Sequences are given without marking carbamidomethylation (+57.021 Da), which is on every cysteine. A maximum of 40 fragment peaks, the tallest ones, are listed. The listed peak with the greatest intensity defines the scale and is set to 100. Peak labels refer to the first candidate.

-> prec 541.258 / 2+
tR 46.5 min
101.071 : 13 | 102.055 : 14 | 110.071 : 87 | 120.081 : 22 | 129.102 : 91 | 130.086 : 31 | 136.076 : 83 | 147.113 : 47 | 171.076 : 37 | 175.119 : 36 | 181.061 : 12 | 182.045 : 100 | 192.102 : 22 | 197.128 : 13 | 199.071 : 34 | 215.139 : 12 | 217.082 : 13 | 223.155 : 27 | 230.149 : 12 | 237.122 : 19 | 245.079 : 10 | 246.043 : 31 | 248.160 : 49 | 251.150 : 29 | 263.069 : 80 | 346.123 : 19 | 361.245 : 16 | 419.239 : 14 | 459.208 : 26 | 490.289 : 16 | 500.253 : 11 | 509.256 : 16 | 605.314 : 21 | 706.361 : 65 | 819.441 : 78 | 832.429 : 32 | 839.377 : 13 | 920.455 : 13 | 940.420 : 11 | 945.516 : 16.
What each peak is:
147.113	y1
248.160	y2
361.245	y3
490.289	y4
605.314	y5
706.361	y6
819.441	y7
263.069	b2
129.102	y1-H2O
130.086	y1-NH3
230.149	y2-H2O
199.071	b2-CH4SO
509.256	p-CH4SO++
346.123	TDE internal
459.208	LTDE internal
102.055	imm(E)
Sequence: DM(+15.99)LTDEITK
Certainty: secure
Competing matches: nothing close
Mods: oxidation on M2
Molecular formula: C44H76N10O19S
Theoretical neutral mass: 1080.5009 Da
Bonds covered: 7 of 8
Organism: Homo sapiens
Measured neutral mass: 1080.501 Da

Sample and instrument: The origin of the sample is Homo sapiens. Recorded for this sample: strain: VCaP; material: prostate cancer cell line. Digestion: trypsin. These are HCD spectra acquired on Q Exactive Plus.